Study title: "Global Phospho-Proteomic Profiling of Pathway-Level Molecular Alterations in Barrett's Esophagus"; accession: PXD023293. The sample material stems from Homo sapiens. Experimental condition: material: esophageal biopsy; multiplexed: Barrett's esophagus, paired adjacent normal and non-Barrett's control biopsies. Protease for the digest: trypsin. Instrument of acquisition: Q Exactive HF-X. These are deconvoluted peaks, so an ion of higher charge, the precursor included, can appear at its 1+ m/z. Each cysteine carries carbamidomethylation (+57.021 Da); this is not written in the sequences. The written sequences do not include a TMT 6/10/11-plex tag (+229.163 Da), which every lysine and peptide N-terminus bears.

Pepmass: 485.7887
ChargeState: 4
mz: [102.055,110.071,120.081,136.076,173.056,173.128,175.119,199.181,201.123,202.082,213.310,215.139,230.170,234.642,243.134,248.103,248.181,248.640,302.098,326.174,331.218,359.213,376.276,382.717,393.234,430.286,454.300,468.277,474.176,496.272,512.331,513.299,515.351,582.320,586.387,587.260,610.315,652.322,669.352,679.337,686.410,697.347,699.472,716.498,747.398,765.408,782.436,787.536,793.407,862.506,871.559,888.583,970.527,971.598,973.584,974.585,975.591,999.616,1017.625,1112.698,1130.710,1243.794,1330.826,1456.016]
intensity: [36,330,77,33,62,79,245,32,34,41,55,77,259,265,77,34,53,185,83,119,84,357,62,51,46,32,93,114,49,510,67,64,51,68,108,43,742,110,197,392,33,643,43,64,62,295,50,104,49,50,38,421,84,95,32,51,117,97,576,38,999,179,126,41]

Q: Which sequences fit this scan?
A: EHNSILETALAKR
ID confidence: very strong

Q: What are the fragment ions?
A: 175.119 y1; 716.498 y4; 787.536 y5; 888.583 y6; 1017.625 y7; 1130.710 y8; 1243.794 y9; 1330.826 y10; 359.213 b1; 496.272 b2; 248.640 b2^2+; 610.315 b3; 697.347 b4; 515.351 y2-17; 586.387 y3-17; 699.472 y4-17; 871.559 y6-17; 999.616 y7-18; 1112.698 y8-18; 679.337 b4-18; 793.407 b5-17; 331.218 a1; 468.277 a2; 582.320 a3; 669.352 a4; 173.128 int(SI-28); 201.123 int(SI); 202.082 int(NS); 215.139 int(LE-28); 243.134 int(LE); 102.055 immonium E; 110.071 immonium H; 230.170 tag ion